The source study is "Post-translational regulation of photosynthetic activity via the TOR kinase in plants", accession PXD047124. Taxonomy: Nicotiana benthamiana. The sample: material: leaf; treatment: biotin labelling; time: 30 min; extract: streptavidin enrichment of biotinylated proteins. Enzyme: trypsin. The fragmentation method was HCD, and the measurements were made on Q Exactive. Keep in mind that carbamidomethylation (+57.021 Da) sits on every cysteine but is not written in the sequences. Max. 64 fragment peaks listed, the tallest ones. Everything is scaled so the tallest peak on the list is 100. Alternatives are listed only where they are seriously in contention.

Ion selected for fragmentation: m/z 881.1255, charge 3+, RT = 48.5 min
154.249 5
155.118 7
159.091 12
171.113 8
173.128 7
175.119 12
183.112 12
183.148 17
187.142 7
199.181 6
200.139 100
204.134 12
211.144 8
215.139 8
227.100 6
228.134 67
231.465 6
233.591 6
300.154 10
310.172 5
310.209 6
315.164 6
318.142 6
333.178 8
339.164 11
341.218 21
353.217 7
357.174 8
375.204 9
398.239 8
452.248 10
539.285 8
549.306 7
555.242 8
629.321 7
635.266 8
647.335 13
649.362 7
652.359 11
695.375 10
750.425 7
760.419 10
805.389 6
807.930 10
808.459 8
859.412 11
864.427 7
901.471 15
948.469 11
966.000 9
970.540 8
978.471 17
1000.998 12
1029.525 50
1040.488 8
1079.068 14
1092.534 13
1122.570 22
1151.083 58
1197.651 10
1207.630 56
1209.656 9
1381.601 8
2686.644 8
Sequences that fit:
1. NILGSVGAEADDDRIELLLSQVEGK (prob. 0.99)
PTMs: none
Formula: C112H189N31O42
Bond coverage: 10 of 24
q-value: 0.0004
Source protein: 60S acidic ribosomal protein P2A-like (LOC107771057, A0A1S3Y0Y1)
Peak identities:
154.249 5 ?
155.118 7 ?
159.091 12 ?
171.113 8 LG internal
173.128 7 ?
175.119 12 ?
183.112 12 ?
183.148 17 ?
187.142 7 ?
199.181 6 ?
200.139 100 a2+
204.134 12 y2+
211.144 8 ?
215.139 8 ?
227.100 6 ?
228.134 67 b2+
231.465 6 ?
233.591 6 ?
300.154 10 ?
310.172 5 ?
310.209 6 ?
315.164 6 y3-H2O+
318.142 6 ?
333.178 8 y3+
339.164 11 QVE-H2O internal
341.218 21 b3+
353.217 7 ?
357.174 8 QVE internal
375.204 9 ?
398.239 8 b4+
452.248 10 ?
539.285 8 ?
549.306 7 ?
555.242 8 ?
629.321 7 y6-H2O+
635.266 8 ?
647.335 13 y6+
649.362 7 ?
652.359 11 ?
695.375 10 b8-NH3+
750.425 7 y13++
760.419 10 y7+
805.389 6 ?
807.930 10 y14++
808.459 8 ?
859.412 11 ?
864.427 7 ?
901.471 15 ?
948.469 11 ?
966.000 9 ?
970.540 8 ?
978.471 17 ?
1000.998 12 ?
1029.525 50 y19++
1040.488 8 ?
1079.068 14 ?
1092.534 13 ?
1122.570 22 y21++
1151.083 58 y22++
1197.651 10 ?
1207.630 56 y23++
1209.656 9 ?
1381.601 8 ?
2686.644 8 ?